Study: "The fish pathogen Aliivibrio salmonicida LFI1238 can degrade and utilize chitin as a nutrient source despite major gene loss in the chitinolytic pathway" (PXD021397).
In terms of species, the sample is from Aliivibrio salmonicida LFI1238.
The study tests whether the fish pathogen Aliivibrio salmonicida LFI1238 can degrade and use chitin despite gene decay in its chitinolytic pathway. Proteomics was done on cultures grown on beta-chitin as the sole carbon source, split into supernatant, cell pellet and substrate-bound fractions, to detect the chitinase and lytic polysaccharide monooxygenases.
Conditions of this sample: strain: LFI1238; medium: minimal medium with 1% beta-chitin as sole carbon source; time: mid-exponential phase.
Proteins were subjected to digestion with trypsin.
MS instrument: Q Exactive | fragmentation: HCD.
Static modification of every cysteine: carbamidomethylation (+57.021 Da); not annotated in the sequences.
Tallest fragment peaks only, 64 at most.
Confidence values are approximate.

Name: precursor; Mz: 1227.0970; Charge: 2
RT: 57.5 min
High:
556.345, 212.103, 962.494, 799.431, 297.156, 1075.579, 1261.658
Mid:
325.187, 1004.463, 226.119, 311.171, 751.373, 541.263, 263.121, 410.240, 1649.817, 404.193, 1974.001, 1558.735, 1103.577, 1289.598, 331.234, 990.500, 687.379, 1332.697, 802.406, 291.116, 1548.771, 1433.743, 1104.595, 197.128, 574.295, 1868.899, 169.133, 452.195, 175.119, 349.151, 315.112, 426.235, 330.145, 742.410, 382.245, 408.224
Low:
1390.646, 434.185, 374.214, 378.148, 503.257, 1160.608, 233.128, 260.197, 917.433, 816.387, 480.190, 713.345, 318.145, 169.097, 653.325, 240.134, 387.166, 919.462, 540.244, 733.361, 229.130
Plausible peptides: {"GMSGFPNLTDTAWLYGGEPQAIK": "high, 99%"}
Calculated mass: 2452.1733 Da
Share of listed intensity explained: 48%
Bonds covered: 13 of 22
Taxon: Aliivibrio salmonicida
Interpreted peaks:
260.197: y2
331.234: y3
556.345: y5
742.410: y7
799.431: y8
962.494: y9
1075.579: y10
1261.658: y11
1332.697: y12
1433.743: y13
1548.771: y14
1649.817: y15
1974.001: y18
480.190: b5
315.112: b4-H2O
452.195: a5
297.156: PQA internal
325.187: PNL internal
410.240: PQAI internal
426.235: PNLT internal
541.263: PNLTD internal